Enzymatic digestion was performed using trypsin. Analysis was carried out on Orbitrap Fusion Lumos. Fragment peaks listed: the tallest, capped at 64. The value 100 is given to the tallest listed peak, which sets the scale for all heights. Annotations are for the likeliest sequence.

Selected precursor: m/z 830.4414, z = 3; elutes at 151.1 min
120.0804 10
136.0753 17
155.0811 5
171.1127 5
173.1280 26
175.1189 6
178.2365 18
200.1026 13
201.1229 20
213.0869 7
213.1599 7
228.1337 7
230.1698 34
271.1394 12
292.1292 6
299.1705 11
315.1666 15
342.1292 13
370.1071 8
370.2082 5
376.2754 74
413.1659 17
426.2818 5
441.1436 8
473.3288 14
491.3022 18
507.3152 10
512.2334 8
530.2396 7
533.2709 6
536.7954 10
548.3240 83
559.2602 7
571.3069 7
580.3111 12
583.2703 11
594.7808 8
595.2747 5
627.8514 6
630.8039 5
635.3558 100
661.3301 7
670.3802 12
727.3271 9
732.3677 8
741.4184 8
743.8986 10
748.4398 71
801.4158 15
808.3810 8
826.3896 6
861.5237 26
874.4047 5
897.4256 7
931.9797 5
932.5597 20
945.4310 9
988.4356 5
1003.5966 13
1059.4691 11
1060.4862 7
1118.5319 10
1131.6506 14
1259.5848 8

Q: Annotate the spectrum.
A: imm(Y) = 136.0753, int AV = 171.1127, a2 = 173.1280, int QA = 200.1026, b2 = 201.1229, int PD = 213.0869, int IN = 228.1337, tag ion = 230.1698, int QAA = 271.1394, int AYG = 292.1292, int AVQ = 299.1705, b3 = 315.1666, int PDE = 342.1292, int AAVQ = 370.2082, y1 = 376.2754, int PDEA = 413.1659, y2 = 491.3022, int PDEAV = 512.2334, y3 = 548.3240, int PDEAVA = 583.2703, y4 = 635.3558, b7 = 727.3271, y5 = 748.4398, b8-18 = 808.3810, b8 = 826.3896, y6 = 861.5237, b9 = 897.4256, y7 = 932.5597, y8 = 1003.5966, b10 = 1060.4862, y9 = 1131.6506, b13 = 1259.5848

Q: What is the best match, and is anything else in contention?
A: SINPDEAVAYGAAVQAAILSGDK[+229.1629]
Match confidence: 99%

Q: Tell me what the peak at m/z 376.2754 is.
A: The peak at m/z 376.2754 comes from y1, that is, the last residue (K), charge 1+.